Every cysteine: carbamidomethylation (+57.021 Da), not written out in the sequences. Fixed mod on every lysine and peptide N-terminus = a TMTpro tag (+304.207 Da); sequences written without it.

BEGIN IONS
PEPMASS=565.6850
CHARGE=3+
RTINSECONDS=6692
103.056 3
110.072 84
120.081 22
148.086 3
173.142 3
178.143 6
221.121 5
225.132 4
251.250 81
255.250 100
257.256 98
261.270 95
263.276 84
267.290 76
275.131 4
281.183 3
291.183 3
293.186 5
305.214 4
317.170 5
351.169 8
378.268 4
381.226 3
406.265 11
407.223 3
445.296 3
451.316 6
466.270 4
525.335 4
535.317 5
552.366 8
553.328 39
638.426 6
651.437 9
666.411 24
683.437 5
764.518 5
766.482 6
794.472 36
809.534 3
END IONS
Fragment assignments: {"451.32": "y1", "552.37": "y2", "651.44": "y3", "764.52": "y4", "406.27": "b1", "553.33": "b2", "666.41": "b3", "794.47": "b4", "466.27": "b5^2+", "535.32": "b2-H2O", "378.27": "a1", "525.34": "a2", "638.43": "a3", "110.07": "H immonium", "120.08": "F immonium", "305.21": "tag ion"}
Rank 1: TFLQHLVTK
Match confidence: high
PTMs: only the fixed ones
Formula: C67[13C]14H133N15[15N]4O19
Theoretical neutral mass: 1694.0376 Da
Precursor error: -2.6 ppm
Explained intensity: 31%
Bonds covered: 8 of 8
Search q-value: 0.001

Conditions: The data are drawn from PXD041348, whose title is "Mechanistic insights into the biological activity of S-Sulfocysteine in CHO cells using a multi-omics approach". Biological source: Cricetulus griseus. Sample details: run type: fraction series; strain: CHO-K1 GS; material: cells; extract: tryptic peptides, high pH reversed-phase fraction; fraction: fraction 4. Proteins were cut into peptides with trypsin. Acquisition was done on timsTOF Pro.